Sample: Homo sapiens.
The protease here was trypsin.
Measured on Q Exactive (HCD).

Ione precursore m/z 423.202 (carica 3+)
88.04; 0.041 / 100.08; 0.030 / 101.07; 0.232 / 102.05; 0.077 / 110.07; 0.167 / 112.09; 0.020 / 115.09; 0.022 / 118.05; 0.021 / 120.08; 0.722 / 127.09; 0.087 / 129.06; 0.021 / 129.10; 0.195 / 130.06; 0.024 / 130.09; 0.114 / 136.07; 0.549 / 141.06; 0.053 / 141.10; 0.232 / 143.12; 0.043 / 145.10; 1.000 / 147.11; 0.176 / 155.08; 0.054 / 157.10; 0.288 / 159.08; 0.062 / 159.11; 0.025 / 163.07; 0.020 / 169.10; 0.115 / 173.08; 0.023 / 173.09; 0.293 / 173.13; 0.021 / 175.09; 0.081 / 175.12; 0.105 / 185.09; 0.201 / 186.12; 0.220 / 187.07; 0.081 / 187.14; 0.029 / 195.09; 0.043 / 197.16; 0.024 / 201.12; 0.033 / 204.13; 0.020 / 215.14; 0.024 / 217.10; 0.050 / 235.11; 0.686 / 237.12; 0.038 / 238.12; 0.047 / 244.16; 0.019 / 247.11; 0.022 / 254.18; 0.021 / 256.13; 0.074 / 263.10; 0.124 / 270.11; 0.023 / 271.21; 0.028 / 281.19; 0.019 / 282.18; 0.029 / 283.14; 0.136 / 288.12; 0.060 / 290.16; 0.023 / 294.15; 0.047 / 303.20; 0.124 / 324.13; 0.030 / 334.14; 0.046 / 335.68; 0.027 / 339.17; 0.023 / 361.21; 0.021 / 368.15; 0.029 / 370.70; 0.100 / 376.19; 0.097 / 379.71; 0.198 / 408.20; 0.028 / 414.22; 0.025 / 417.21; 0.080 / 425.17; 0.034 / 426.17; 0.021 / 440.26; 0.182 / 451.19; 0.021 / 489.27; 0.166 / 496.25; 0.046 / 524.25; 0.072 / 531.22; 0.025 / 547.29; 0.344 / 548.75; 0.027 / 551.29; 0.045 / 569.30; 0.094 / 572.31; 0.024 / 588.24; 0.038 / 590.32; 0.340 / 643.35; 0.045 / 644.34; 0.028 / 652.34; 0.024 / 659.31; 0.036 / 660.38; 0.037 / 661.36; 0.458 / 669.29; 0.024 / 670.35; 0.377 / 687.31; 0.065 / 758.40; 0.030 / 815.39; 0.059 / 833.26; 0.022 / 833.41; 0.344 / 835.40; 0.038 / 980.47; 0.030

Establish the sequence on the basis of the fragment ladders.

From precursor m/z 423.202 and charge 3+, the neutral mass comes to 1266.584 Da.

Starting from water plus a proton (19.018), the y series reads from the C-terminus:
y1 147.11: +128.09 = K
y 303.20: +156.09 = tentatively R, or G + V, order unknown
y 440.26: +137.06 = H
y 569.30: +129.04 = E
y 670.35: +101.05 = T
y 833.41: +163.06 = Y
y 980.47: +147.06 = F
What remains between the final y ion and the whole peptide (MH+)? 287.12 = tentatively T + W, order unknown

b ions: N-terminus first, starting mass one proton (1.007):
b2 173.09: +172.08 = tentatively A + T, order unknown
b3 288.12: +115.03 = D

Combined: {172.08}DFYTEH{156.09}K. These steps give only the mass of each gap.

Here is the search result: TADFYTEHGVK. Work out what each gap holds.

The gap of 172.08 is TA, calculated 172.085.
The gap of 156.09 is GV, calculated 156.090.
Its calculated mass is 1266.588 Da, and the precursor gives 1266.584.

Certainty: secure
Assigned peaks: {"145.10": "a2", "120.08": "imm(F)", "235.11": "internal-DF-28", "136.07": "imm(Y)", "670.35": "y6", "833.41": "y7", "173.09": "b2", "157.10": "internal-GV", "129.10": "y1-18", "440.26": "y4", "147.11": "y1", "110.07": "imm(H)", "263.10": "internal-DF", "303.20": "y3", "130.09": "y1-17", "569.30": "y5", "187.07": "internal-AD", "417.21": "y7(2+)", "102.05": "imm(E)", "159.08": "internal-AD-28", "288.12": "b3", "815.39": "y7-18", "155.08": "b2-18", "294.15": "internal-HGV", "334.14": "internal-ADF", "551.29": "y5-18", "195.09": "internal-HG", "88.04": "imm(D)", "425.17": "internal-TEHG", "324.13": "internal-EHG", "980.47": "y8", "368.15": "internal-TEH", "408.20": "y7-18(2+)", "335.68": "y6(2+)", "531.22": "internal-YTEH", "652.34": "y6-18", "270.11": "b3-18"}